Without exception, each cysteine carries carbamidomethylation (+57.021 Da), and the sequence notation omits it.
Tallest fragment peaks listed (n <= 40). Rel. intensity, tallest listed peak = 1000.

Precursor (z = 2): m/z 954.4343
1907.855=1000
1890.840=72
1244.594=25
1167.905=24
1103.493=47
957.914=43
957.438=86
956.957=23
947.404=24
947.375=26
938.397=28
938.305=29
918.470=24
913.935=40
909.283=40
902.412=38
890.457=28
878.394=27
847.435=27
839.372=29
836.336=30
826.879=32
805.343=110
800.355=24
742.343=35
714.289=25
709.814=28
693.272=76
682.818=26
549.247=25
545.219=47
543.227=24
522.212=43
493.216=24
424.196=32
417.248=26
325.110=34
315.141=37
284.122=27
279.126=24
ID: WQTEM[+15.9949]LPAGGTDAGAMQK (prob. 60%); else something unlisted (prob. 40%)
Measured neutral mass: 1906.854 Da
What each peak is: 315.141 (b2), 805.343 (b6), 878.394 (y9), 902.412 (b7), 1907.855 (p)

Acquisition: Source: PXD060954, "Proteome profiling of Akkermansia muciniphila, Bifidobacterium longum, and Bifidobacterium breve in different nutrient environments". Sampled organism(s): Akkermansia muciniphila ATCC BAA-835. Conditions of this sample: strain: ATCC BAA-835; treatment: monoculture; medium: BHI base medium; material: cell pellet; time: 24 h. Proteins were subjected to digestion with trypsin. The mass spectrometer was timsTOF Pro.